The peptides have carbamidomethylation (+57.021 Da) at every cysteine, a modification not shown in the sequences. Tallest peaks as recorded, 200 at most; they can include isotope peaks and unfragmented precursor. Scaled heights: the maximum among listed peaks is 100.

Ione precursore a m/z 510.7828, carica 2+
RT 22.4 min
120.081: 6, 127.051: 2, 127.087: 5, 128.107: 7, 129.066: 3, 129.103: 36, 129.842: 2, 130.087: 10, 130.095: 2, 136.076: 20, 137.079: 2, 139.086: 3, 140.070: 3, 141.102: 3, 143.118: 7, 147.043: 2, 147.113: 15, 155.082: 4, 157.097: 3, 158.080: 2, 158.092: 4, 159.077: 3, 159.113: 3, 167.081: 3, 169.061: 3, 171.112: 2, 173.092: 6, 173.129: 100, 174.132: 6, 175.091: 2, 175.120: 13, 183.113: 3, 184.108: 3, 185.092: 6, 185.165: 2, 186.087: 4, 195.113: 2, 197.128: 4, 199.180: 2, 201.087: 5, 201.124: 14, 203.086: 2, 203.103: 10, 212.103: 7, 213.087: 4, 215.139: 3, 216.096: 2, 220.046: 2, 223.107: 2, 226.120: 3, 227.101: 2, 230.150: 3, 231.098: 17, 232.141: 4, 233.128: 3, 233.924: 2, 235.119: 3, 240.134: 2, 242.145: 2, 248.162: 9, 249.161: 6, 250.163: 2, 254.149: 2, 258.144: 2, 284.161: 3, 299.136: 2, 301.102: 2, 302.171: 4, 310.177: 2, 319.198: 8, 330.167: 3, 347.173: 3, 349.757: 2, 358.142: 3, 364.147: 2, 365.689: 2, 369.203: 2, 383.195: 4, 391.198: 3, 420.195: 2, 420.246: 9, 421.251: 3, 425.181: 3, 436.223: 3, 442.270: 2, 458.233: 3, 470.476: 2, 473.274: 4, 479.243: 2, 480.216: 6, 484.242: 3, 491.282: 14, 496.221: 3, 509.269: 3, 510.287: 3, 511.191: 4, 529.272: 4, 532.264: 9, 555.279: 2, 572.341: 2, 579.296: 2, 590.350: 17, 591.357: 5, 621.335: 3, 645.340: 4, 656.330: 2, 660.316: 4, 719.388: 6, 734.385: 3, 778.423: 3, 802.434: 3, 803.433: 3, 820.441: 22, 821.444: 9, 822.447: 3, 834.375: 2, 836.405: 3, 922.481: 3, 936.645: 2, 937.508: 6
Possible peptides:
1. SITEVATATK (0.99)
Chemical formula: C43H77N11O17; Explained intensity: 56%; Cleavages seen: 8 of 9; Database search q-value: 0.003; Precursor neutral mass: 1019.551 Da; Peptide ends: one end was not made by the enzyme; Residues the ladder does not order: S1-I2
Peak assignments: 129.103 -> y1-H2O; 130.087 -> y1-NH3; 143.118 -> int(VA-CO); 147.113 -> y1; 155.082 -> int(AT-H2O); 171.112 -> int(VA); 173.092 -> int(AT); 173.129 -> a2; 174.132 -> a2 isotope; 183.113 -> b2-H2O; 197.128 -> int(IT-H2O); 201.124 -> b2; 203.103 -> int(TE-CO); 213.087 -> int(TE-H2O); 215.139 -> int(IT); 230.150 -> y2-H2O; 231.098 -> int(TE); 248.162 -> y2; 284.161 -> b3-H2O; 302.171 -> b3; 319.198 -> y3; 330.167 -> int(TEV); 420.246 -> y4; 421.251 -> y4 isotope; 473.274 -> y5-H2O; 491.282 -> y5; 572.341 -> y6-H2O; 590.350 -> y6; 591.357 -> y6 isotope; 719.388 -> y7; 802.434 -> y8-H2O; 803.433 -> y8-H2O isotope; 820.441 -> y8; 821.444 -> y8 isotope; 822.447 -> y8 2nd isotope

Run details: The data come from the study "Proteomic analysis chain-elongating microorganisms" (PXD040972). Sample details: organism: Clostridium kluyveri-dominated enrichment culture; material: cell pellet; medium: mineral medium. Proteolysis: trypsin. How were the spectra acquired? On Q Exactive, using HCD.